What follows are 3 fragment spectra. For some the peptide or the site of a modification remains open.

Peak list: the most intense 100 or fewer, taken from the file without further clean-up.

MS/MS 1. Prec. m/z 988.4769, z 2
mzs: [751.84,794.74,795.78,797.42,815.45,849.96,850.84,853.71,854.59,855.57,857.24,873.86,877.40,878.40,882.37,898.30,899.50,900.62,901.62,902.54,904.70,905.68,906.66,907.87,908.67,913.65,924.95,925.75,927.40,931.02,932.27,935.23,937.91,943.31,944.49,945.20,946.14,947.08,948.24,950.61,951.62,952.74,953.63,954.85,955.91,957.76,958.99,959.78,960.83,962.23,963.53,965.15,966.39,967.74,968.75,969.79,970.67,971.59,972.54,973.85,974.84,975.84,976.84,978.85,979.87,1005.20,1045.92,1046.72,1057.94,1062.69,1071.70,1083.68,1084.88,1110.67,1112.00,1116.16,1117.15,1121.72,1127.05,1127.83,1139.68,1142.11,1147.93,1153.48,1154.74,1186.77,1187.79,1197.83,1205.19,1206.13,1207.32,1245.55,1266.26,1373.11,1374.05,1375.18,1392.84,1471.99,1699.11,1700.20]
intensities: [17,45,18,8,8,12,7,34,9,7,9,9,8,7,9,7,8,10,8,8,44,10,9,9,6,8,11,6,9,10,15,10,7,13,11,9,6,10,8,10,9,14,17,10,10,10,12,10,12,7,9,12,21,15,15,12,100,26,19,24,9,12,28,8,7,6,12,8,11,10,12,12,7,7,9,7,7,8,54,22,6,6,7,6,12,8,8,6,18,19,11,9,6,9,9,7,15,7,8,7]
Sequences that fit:
- IKVENPIVEMDGDEMTR, 0.90
Error: +0.1 ppm
Matched intensity: 5%
Order not shown by the fragments: I1-I7, V8-M10, D11-R17
Annotated peaks: 794.74 (b7), 795.78 (b7 13C), 1153.48 (b10)

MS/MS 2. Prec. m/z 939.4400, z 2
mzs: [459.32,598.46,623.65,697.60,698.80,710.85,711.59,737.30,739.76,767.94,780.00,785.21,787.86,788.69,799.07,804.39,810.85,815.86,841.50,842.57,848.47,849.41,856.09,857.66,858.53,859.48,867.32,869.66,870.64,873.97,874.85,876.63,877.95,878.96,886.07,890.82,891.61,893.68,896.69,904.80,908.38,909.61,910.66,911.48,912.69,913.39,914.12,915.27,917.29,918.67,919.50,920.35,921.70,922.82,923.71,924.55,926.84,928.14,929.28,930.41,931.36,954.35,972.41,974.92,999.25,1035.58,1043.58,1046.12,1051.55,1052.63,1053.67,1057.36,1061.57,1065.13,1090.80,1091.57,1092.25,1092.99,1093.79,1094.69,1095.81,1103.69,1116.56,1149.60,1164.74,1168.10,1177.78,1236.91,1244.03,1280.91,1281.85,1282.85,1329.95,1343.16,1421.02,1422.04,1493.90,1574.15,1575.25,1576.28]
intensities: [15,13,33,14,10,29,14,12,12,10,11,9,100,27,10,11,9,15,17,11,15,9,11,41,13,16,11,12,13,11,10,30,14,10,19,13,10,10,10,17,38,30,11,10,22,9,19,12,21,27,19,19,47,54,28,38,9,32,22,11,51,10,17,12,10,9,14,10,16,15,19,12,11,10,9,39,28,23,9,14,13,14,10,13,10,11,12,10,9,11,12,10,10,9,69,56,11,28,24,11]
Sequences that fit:
- M(ox)THYFNQVGWPDAAPK, 0.80
Annotated peaks: 598.46 (y6), 841.50 (y8), 842.57 (y8 13C), 931.36 (p-NH3++)

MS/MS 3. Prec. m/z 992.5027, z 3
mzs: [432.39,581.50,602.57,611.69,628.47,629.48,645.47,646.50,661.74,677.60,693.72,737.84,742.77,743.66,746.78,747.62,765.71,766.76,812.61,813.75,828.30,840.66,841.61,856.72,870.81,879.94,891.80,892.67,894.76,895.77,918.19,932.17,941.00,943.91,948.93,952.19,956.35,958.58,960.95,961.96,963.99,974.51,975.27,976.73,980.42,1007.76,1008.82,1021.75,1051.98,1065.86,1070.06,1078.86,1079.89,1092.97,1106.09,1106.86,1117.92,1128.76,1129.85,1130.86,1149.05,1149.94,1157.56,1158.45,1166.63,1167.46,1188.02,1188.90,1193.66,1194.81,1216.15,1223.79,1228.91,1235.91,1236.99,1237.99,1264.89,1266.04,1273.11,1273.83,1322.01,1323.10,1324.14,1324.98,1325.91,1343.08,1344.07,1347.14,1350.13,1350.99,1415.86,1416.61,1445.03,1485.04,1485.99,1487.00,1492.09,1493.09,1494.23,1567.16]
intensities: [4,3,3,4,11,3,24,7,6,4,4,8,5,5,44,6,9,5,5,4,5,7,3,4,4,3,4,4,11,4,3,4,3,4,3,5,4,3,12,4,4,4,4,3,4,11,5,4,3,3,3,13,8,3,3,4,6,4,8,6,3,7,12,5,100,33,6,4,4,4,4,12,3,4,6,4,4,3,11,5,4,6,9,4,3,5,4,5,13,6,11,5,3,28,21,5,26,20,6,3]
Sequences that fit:
- NVANM(ox)VPPPEQAGYPGTSAALEYAVTALK, 0.99
Error: +3.9 ppm
Matched intensity: 44%
Order not shown by the fragments: N1-V6, P8-E10, P15-T17, A24-V25, T26-K29
Annotated peaks: 432.39 (y4), 602.57 (y6), 628.47 (b6-NH3), 629.48 (b6-NH3 13C), 645.47 (b6), 646.50 (b6 13C), 737.84 (y15-H2O++), 746.78 (y15++), 765.71 (y7), 766.76 (y7 13C), 828.30 (y16++), 856.72 (y17++), 894.76 (y8), 895.77 (y8 13C), 956.35 (y19++), 1007.76 (y9), 1008.82 (y9 13C), 1065.86 (b10), 1078.86 (y10), 1079.89 (y10 13C), 1117.92 (y22++), 1149.94 (y11), 1157.56 (y23-H2O++), 1193.66 (b11), 1236.99 (y12), 1237.99 (y12 13C), 1264.89 (b12), 1266.04 (b12 13C), 1350.13 (b27-H2O++), 1485.04 (b14), 1485.99 (b14 13C), 1492.09 (y15), 1493.09 (y15 13C)

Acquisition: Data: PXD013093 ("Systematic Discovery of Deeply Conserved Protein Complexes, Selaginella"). Sample origin: Selaginella moellendorffii. Protease for the digest: trypsin. Which instrument? Orbitrap Fusion Lumos. MS2 resolution: low (0.5 m/z tolerance).